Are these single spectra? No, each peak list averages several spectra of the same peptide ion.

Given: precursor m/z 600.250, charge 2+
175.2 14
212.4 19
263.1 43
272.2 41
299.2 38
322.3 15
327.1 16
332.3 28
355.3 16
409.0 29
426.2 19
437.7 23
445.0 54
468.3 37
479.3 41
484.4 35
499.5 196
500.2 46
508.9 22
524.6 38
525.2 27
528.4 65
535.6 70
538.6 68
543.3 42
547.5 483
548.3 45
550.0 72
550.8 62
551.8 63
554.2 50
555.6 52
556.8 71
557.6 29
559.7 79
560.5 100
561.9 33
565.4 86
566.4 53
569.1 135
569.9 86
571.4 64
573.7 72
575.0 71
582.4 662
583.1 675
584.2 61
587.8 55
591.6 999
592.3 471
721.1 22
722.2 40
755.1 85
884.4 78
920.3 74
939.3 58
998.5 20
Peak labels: {"p-H2O++": 591.6, "b5": 592.3, "y9++": 499.5, "y7": 755.1, "y8": 884.4, "y10++": 556.8, "b8": 939.3, "y5": 479.3, "y4": 332.3, "a2": 175.2}
Best candidate: SDIEM(ox)EM(ox)AGGK
Est. probability: 0.99
Bond coverage: 8 of 10; Order not shown by the fragments: G9-K11

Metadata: The biological material was derived from Schizosaccharomyces pombe. How were the ions fragmented? By CID. The fragment scans are low resolution (about ±0.5 m/z).